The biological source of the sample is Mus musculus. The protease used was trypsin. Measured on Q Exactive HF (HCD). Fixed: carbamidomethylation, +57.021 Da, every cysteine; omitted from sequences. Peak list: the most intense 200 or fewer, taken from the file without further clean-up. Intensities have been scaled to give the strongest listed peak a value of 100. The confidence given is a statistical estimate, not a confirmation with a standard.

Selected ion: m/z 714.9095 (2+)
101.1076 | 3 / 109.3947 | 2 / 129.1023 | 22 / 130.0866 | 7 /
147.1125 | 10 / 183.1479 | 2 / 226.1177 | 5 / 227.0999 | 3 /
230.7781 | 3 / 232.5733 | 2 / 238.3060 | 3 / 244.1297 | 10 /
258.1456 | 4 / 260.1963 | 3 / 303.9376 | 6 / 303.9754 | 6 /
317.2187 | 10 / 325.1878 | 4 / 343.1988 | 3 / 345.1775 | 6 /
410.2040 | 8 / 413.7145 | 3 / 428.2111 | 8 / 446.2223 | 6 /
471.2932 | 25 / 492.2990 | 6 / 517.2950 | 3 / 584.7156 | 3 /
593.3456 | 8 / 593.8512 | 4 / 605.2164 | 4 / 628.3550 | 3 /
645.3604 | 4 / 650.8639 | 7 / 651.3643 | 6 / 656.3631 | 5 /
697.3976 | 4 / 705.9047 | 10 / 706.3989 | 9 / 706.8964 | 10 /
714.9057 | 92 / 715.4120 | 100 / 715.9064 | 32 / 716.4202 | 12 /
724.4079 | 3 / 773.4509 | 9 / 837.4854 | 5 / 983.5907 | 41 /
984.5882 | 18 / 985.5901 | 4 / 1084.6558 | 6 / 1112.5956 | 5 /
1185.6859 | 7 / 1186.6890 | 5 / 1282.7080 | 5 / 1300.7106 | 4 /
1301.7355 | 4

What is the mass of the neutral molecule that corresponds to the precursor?
1427.804 Da, calculated as (m/z − 1.00728) × 2.

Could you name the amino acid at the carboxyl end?
Lysine, i.e. K.

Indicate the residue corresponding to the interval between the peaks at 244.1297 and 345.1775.
gap=101.0478; residue=threonine (T); residue mass=101.0477

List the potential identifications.
KDTTPIKQAEGIK (99%)

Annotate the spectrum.
precursor(2+)+i at 715.4120 | precursor(2+) at 714.9057 | y(9) at 983.5907 | y(1)-H2O at 129.1023 | y(9)+i at 984.5882 | b(2) at 244.1297 | y(3) at 317.2187 | precursor-H2O(2+) at 705.9047 | y(1) at 147.1125 | y(7) at 773.4509 | y(11)(2+) at 593.3456 | b(4)-H2O at 428.2111 | y(1)-NH3 at 130.0866 | y(11) at 1185.6859 | y(12)(2+) at 650.8639 | y(9)(2+) at 492.2990 | y(12)(2+)+i at 651.3643 | b(4) at 446.2223 | b(3) at 345.1775 | y(11)+i at 1186.6890 | b(2)-H2O at 226.1177 | b(12) at 1282.7080 | b(10) at 1112.5956 | b(6) at 656.3631 | y(9)+2i at 985.5901 | y(6) at 645.3604 | y(12) at 1300.7106 | y(11)(2+)+i at 593.8512 | b(2)-NH3 at 227.0999 | y(5) at 517.2950 | a(1) at 101.1076 | y(2) at 260.1963

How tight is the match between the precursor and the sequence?
We calculate m/z 714.9065, so the error is +4.2 ppm.

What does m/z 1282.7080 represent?
m/z 1282.7080 is identified as b(12), representing the first 12 residues (KDTTPIKQAEGI), charge 1+.

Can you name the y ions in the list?
y1, y2, y3, y5, y6, y7, y9, y11 and y12.